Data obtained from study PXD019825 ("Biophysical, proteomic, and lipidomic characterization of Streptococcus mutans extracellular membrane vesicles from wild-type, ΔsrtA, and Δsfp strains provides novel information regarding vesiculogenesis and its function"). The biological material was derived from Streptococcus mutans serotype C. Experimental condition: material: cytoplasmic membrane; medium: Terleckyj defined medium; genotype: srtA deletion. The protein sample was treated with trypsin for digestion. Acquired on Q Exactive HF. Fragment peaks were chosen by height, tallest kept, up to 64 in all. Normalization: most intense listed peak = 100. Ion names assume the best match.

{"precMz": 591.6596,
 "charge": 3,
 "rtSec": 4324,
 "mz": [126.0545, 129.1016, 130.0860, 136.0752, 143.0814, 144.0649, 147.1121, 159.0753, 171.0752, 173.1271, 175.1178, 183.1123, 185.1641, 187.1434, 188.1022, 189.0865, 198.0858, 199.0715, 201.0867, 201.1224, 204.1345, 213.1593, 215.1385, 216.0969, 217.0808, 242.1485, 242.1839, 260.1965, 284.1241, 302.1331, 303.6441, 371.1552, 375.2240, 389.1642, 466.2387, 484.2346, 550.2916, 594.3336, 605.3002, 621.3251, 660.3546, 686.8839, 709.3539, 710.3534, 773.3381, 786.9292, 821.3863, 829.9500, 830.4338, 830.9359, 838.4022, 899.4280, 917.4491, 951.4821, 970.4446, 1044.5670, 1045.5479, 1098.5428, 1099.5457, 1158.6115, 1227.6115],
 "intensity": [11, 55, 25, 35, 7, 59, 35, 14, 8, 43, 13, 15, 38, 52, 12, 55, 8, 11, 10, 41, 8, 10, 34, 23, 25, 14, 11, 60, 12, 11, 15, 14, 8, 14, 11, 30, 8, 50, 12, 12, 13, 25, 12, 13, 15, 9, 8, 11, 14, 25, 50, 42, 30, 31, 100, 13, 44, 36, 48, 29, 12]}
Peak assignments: y(2)+ 260.1965 | y(1)-H2O+ 129.1016 | y(9)+ 1045.5479 | a(2)+ 173.1271 | b(2)+ 201.1224 | y(1)+ 147.1121 | y(8)+ 917.4491 | b(5)-H2O+ 484.2346 | y(12)++ 686.8839 | y(1)-NH3+ 130.0860 | y(15)++ iso1 830.9359 | b(2)-H2O+ 183.1123 | internal SAET 389.1642 | y(15)++ 830.4338 | y(6)+ 660.3546 | internal AET-H2O 284.1241 | internal AET 302.1331 | y(2)-H2O+ 242.1839 | y(14)++ 786.9292 | y(3)+ 375.2240
Likeliest peptide: ISAETIIKEQGLDN(+0.98)LK
Probability correct: 99%
Also possible: none
Modified residues: deamidation on N14
Formula: C77H133N19O28
Calculated monoisotopic mass: 1771.9567 Da
Backbone bonds with an ion: 9 of 15
Order not shown by the fragments: A3-E4, T5-I7, E9-Q10, G11-D13